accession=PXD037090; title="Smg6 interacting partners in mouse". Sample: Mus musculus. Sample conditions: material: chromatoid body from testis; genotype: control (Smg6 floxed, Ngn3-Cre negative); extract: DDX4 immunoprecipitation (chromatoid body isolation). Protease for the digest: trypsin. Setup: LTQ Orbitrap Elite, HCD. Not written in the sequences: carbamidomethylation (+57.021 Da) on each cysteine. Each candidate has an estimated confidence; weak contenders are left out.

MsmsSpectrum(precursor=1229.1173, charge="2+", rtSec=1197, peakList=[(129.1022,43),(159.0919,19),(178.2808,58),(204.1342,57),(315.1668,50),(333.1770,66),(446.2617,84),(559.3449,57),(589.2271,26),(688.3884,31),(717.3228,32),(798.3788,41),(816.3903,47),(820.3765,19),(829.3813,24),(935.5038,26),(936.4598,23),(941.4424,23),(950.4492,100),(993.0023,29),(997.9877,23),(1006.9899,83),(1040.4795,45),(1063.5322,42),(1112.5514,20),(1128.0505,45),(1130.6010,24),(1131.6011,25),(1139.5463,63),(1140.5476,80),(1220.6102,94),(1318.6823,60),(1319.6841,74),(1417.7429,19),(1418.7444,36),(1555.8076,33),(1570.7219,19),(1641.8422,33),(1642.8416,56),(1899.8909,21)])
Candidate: WGTEDKVSHVSTGGGASLELLEGK
Confidence: good
Mods: none | Formula: C106H169N29O38 | Monoisotopic mass: 2456.2183 Da | Precursor mass error: +0.7 ppm | Matched intensity: 67% | Cleavages seen: 11 of 23 | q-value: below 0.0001 | Species: Mus musculus | Measured neutral mass: 2456.220 Da | Residues the ladder does not order: W1-D5, S8-H9, S11-T12, G13-L18, G23-K24
Fragment ions:
y2 204.1342
y3 333.1770
y4 446.2617
y5 559.3449
y6 688.3884
y12 1130.6010
y14 1318.6823
y15 1417.7429
y17 1641.8422
b5 589.2271
b6 717.3228
b7 816.3903
b9 1040.4795
b10 1139.5463
y1-H2O 129.1022
y3-H2O 315.1668
b7-H2O 798.3788
b17-NH3(2+) 820.3765
b19-NH3(2+) 941.4424
prec-NH3(2+) 1220.6102
imm. W 159.0919
y12 iso1 1131.6011
b10 iso1 1140.5476
y14 iso1 1319.6841
y17 iso1 1642.8416